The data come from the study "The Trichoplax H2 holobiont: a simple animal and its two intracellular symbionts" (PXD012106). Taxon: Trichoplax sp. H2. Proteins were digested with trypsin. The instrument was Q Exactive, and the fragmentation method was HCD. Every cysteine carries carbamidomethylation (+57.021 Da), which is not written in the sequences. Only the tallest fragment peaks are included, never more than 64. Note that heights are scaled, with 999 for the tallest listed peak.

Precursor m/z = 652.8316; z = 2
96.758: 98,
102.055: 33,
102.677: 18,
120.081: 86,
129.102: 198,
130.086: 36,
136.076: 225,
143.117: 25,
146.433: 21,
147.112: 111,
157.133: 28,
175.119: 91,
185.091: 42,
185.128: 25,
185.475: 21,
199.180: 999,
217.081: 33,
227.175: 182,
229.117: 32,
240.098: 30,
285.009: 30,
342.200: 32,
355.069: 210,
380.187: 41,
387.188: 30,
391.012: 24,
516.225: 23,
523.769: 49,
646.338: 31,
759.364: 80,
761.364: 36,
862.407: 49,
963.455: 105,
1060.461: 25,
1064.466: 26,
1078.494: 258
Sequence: LIDTTDLQEEK
Chance of being right: 0.99
Next best: none in contention
PTMs: none
Molecular formula: C55H93N13O23
Calculated monoisotopic mass: 1303.6507 Da
Matched intensity: 65%
Cleavages seen: 6 of 10
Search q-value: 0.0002
Source protein: Aminopeptidase (TRIADDRAFT_22803, B3RRX5)
Location: 729-739
Order not shown by the fragments: L7-E10
Annotation: 102.055 (immonium E); 129.102 (y1-H2O); 130.086 (y1-NH3); 147.112 (y1); 199.180 (a2); 217.081 (internal DT); 227.175 (b2); 229.117 (internal ID); 342.200 (b3); 387.188 (y3-H2O); 516.225 (y4-NH3); 646.338 (y5); 761.364 (y6); 862.407 (y7); 963.455 (y8); 1078.494 (y9)